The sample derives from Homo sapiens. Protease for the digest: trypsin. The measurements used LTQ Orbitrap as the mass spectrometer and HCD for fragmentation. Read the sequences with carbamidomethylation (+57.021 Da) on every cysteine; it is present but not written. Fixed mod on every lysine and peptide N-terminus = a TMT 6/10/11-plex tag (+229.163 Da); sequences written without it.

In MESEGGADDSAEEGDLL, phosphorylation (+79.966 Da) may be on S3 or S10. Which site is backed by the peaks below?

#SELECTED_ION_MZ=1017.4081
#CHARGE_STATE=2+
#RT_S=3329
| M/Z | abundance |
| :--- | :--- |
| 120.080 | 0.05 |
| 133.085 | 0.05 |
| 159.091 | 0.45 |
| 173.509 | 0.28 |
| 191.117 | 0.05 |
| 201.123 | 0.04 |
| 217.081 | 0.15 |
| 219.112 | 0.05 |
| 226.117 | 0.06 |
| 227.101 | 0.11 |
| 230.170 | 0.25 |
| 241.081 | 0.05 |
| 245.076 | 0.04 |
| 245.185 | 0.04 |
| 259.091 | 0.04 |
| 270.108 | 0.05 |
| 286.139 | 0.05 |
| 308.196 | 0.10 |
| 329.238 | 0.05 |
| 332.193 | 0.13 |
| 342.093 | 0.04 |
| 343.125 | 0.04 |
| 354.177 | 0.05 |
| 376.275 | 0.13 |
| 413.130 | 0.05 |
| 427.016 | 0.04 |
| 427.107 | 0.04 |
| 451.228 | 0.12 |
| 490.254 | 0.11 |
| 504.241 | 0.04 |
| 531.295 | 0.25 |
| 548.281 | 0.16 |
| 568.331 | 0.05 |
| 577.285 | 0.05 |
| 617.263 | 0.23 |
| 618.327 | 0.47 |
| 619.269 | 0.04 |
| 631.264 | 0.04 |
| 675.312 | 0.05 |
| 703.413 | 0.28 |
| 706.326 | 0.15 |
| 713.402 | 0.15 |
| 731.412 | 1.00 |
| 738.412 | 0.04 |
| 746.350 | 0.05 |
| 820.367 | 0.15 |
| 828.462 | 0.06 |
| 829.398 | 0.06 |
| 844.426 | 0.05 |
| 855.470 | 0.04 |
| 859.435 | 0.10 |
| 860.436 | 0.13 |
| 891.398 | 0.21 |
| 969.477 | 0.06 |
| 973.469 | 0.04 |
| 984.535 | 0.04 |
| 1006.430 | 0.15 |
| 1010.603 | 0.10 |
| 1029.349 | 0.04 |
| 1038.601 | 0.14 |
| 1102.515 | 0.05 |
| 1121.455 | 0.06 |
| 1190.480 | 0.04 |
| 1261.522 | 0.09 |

The assignment to S10 agrees with b4 at 706.326, b7 at 891.398 and b8 at 1006.430, while the assignment to S3 does not. With the modification at S10, the peptide reads MESEGGADDS[+79.9663]AEEGDLL.

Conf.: 0.99
Labelled peaks:
245.185	y2
675.312	y6
746.350	y7
490.254	b2
577.285	b3
706.326	b4
820.367	b6
891.398	b7
1006.430	b8
1121.455	b9
1190.480	b10-H3PO4
1261.522	b11-H3PO4
230.170	cleaved tag